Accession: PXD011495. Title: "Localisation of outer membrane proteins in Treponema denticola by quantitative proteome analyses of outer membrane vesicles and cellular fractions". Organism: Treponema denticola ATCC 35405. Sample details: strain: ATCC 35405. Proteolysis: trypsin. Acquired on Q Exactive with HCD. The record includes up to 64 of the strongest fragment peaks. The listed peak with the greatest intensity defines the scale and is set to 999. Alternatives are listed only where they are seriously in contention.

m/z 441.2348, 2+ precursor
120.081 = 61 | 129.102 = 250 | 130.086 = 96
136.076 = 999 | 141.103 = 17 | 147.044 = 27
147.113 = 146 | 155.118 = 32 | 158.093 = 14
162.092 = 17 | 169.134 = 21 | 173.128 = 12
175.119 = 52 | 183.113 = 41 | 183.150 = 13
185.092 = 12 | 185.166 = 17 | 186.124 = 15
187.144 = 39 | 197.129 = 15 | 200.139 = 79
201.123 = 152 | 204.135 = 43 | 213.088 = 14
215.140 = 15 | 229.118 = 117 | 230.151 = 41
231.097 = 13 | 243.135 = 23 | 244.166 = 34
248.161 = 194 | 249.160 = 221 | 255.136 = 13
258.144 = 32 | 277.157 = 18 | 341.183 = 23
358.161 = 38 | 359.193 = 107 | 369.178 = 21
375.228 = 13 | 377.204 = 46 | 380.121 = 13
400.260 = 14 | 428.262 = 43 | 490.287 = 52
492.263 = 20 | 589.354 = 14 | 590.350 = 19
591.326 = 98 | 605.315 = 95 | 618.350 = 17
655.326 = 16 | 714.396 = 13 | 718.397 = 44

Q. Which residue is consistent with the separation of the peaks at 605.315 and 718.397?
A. Here the gap is 113.082, a match for leucine or isoleucine (L/I) with its residue mass of 113.084.

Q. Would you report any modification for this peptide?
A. Modifications to report: none.

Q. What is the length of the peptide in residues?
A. Length: 7 residues.

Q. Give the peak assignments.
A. 147.113 y1 +K, 248.161 y2 +T, 377.204 y3 +E, 490.287 y4 +I, 605.315 y5 +D, 718.397 y6 +L, 277.157 b2 +YL, 129.102 y1-H2O, 130.086 y1-NH3, 230.151 y2-H2O, 359.193 y3-H2O, 249.160 a2, 201.123 int(LD-CO), 213.088 int(ET-H2O), 215.140 int(IE-CO), 229.118 int(LD), 231.097 int(ET), 243.135 int(IE), 358.161 int(DIE), 136.076 imm. Y

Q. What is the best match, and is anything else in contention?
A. YLDIETK
Probability correct: 99%

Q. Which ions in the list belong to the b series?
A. b2.

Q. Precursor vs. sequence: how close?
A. Error in ppm: +1.0 (calculated m/z 441.2344).